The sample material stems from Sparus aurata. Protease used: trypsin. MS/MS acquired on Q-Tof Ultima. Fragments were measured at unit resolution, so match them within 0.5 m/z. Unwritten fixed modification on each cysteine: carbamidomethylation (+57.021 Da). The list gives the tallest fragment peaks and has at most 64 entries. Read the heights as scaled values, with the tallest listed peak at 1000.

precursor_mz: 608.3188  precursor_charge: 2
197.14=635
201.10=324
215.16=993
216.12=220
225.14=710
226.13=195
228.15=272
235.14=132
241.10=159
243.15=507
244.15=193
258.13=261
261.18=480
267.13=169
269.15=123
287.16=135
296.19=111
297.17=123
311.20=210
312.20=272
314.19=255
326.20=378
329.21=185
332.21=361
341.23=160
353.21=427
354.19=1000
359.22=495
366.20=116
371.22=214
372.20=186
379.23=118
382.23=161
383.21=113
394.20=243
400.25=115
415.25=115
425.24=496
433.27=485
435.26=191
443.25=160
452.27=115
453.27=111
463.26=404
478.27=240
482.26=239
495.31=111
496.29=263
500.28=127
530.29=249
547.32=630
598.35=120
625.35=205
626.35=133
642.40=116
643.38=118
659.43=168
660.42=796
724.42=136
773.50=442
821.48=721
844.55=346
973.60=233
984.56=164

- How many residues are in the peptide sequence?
  11 residues in total.

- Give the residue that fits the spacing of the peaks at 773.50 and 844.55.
  The separation is 71.05, consistent with alanine (A) at residue mass 71.04.

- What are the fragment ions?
  261.18  y2 +NK
332.21  y3 +A
433.27  y4 +T
547.32  y5 +N
660.42  y6 +L
773.50  y7 +L
844.55  y8 +A
973.60  y9 +E
243.15  b2 +EL
372.20  b3 +E
443.25  b4 +A
314.19  y3-H2O
530.29  y5-NH3
642.40  y6-H2O
643.38  y6-NH3
225.14  b2-H2O
354.19  b3-H2O
425.24  b4-H2O
215.16  a2
415.25  a4 or y4-H2O

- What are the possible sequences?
  1) ELEALLNTANK, probability 99%